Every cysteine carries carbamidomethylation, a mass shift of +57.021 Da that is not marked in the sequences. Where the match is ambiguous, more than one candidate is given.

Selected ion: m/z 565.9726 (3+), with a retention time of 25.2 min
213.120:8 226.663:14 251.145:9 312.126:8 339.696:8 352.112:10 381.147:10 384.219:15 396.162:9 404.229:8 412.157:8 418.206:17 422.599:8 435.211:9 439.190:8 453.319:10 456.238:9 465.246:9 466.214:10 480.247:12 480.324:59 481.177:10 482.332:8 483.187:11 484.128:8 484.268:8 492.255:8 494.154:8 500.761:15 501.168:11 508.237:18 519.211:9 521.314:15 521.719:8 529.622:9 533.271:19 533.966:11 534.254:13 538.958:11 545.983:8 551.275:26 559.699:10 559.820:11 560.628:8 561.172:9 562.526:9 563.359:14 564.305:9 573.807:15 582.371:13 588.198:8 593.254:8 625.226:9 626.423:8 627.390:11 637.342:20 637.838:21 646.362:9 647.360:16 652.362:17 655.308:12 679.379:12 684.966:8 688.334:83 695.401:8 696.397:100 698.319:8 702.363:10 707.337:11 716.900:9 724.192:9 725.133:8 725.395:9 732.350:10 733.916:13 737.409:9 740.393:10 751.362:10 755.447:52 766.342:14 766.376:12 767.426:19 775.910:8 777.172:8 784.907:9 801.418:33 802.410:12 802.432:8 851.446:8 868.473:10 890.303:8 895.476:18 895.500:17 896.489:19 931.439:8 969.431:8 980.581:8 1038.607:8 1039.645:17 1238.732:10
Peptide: RLPLTDAQLHEQFK [0.99]
Theoretical neutral mass: 1694.9104 Da; Mass error: -8.5 ppm; Matched intensity: 36%; Order not shown by the fragments: R1-L4, T5-D6, Q12-K14
Identified fragments: 551.275 (y4) | 688.334 (y5) | 801.418 (y6) | 465.246 (y7(2+)) | 500.761 (y8(2+)) | 480.324 (b4) | 696.397 (b6) | 767.426 (b7) | 384.219 (b7(2+)) | 895.500 (b8) | 637.838 (b11(2+)) | 533.271 (y4-18) | 534.254 (y4-17) | 456.238 (y7-18(2+)) | 492.255 (y8-17(2+)) | 563.359 (b5-18) | 679.379 (b6-17) | 339.696 (b6-18(2+)) | 564.305 (b10-18(2+))

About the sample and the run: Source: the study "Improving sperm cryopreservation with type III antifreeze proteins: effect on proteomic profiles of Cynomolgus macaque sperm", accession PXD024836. Experimental condition: organism: Macaca fascicularis; material: sperm. Proteins were digested with trypsin. The mass spectrometer was timsTOF Pro.